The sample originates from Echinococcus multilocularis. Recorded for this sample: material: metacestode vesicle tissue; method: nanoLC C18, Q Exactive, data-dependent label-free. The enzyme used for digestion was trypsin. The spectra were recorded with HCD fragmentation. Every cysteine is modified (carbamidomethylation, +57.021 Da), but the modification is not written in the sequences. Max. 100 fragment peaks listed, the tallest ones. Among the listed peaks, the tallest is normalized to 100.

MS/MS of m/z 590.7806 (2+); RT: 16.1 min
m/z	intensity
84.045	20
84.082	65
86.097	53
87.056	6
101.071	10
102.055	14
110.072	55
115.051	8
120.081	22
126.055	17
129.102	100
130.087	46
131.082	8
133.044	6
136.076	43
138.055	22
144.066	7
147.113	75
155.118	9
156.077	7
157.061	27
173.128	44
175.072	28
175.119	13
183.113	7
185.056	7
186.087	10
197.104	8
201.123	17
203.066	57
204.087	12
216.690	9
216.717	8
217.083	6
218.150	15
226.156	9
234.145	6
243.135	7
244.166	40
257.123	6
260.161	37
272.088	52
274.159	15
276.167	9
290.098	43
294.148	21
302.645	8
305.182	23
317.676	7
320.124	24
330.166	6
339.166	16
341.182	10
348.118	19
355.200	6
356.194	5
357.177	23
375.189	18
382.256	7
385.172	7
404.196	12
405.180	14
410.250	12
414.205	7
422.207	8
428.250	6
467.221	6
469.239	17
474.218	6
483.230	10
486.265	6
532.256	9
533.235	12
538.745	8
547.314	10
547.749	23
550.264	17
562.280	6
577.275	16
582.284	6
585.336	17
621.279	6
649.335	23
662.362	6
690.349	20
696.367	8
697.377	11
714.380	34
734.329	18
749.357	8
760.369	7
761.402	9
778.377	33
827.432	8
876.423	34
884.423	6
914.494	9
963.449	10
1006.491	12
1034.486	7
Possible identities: {"SDSIEVQQM[+15.9949]K": "99%"}
Molecular formula: C47H81N13O20S; Calculated mass: 1179.5442 Da; Error: +2.1 ppm; Matched intensity: 48%; Bond coverage: 8 of 9; Observed mass: 1179.547 Da; Residues the ladder does not order: S1-D2
Annotation:
- 129.10: y(1)-H2O
- 147.11: y(1)
- 84.08: imm(K-NH3)
- 203.07: b(2)
- 86.10: imm(L/I)
- 272.09: b(3)-H2O
- 130.09: y(1)-NH3
- 290.10: b(3)
- 714.38: y(6)-CH4SO
- 778.38: y(6)
- 175.07: a(2)
- 649.34: y(5)
- 357.18: internal EVQ
- 294.15: y(2)
- 84.05: imm(E-H2O)
- 550.26: y(4)
- 585.34: y(5)-CH4SO
- 339.17: internal EVQ-H2O
- 102.06: imm(E)
- 405.18: y(3)-NH3
- 404.20: y(3)-H2O
- 533.24: y(4)-NH3
- 101.07: imm(Q)
- 532.26: y(4)-H2O
- 914.49: y(8)-CH4SO
- 422.21: y(3)
- 538.75: y(9)-NH3++
- 760.37: y(6)-H2O
- 185.06: b(2)-H2O
- 385.17: b(4)-H2O
- 486.27: y(4)-CH4SO
- 330.17: internal SIE
- 356.19: internal VQQ